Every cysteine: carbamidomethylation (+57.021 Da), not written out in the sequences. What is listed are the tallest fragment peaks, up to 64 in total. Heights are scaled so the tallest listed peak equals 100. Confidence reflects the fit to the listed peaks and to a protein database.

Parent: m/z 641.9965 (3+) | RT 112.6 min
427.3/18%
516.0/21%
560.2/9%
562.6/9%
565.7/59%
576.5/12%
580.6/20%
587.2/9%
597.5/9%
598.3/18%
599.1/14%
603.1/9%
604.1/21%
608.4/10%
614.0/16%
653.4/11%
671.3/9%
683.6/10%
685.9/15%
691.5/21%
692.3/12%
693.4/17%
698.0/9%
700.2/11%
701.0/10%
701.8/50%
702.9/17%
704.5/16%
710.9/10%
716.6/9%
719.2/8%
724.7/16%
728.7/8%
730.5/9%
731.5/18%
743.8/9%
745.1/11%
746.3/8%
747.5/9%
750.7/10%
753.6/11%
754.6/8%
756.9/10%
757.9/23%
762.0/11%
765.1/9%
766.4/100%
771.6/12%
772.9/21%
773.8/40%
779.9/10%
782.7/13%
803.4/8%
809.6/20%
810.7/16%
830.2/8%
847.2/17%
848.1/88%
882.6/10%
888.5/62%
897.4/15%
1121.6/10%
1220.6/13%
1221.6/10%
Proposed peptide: DDYEELEKVVKNALKM
Conf.: 99%
Alternative assignments: nothing close
Modified residues: none
Intensity explained: 28%
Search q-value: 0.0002
Protein: ATP-dependent RNA helicase dbp5 (dbp5, Q09747)
Residues the ladder does not order: E5-L6, K8-V9, N12-M16
Matched peaks: 516.0 is y9++, 565.7 is y14+++, 576.5 is y5, 580.6 is y10++, 701.8 is y12++, 704.5 is y6, 766.4 is y13++, 803.4 is y7, 1121.6 is b9, 1220.6 is b10, 1221.6 is b10 isotope

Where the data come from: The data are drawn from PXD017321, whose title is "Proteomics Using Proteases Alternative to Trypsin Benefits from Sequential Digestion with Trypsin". Origin (species): Schizosaccharomyces pombe OY26. Sample details: strain: oy26; material: whole cell lysate; extract: in-gel digest with AspN. The protease here was Asp-N. The peptide ions were fragmented by CID; the mass spectrometer was LTQ Orbitrap Elite. Fragments were measured at unit resolution, so match them within 0.5 m/z.